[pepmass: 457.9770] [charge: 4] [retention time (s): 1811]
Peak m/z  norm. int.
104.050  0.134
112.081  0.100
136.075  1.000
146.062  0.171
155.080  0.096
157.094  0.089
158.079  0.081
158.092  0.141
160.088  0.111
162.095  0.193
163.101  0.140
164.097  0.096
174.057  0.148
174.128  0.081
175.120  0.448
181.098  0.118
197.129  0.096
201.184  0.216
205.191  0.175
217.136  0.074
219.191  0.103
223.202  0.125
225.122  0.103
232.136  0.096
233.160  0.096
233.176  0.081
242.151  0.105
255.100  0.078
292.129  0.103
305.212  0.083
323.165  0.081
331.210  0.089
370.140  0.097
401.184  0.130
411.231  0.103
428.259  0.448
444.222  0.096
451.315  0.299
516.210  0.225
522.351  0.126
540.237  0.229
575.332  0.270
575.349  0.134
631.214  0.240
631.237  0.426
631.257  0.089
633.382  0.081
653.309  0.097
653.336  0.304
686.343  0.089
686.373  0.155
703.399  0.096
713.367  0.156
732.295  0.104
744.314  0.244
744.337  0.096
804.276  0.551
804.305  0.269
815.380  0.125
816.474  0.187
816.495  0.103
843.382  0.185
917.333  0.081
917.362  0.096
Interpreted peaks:
m/z 451.315: y1 +K[iTRAQ8plex]
m/z 522.351: y2 +A
m/z 174.057: b1 +[Acetyl]-M
m/z 804.276: b6
m/z 917.362: b7 +L
m/z 633.382: y3-NH3
m/z 146.062: a1
m/z 104.050: imm. M
m/z 136.075: imm. Y
m/z 305.212: whole tag
Top candidate: [Acetyl]-MDDREDLVYQAK[iTRAQ8plex]
Conf.: high
Alternatives: none
Modified residues: acetylation on the N-terminus and an iTRAQ 8-plex tag on K12; Chemical formula: C71[13C]7H125N20[15N]O27S; Monoisotopic mass: 1827.8980 Da; Backbone bonds with an ion: 5 of 11; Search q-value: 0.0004; Source protein: 14-3-3 domain-containing protein (YWHAE, A0ABI8AMK1); Species: Felis catus; Neutral mass: 1827.879 Da

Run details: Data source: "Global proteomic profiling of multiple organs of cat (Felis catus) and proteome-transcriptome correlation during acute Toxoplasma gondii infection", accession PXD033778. Material from Felis catus was analysed. Sample conditions: time: 7 days post-infection. For digestion, trypsin was used. MS/MS acquired on TripleTOF 5600.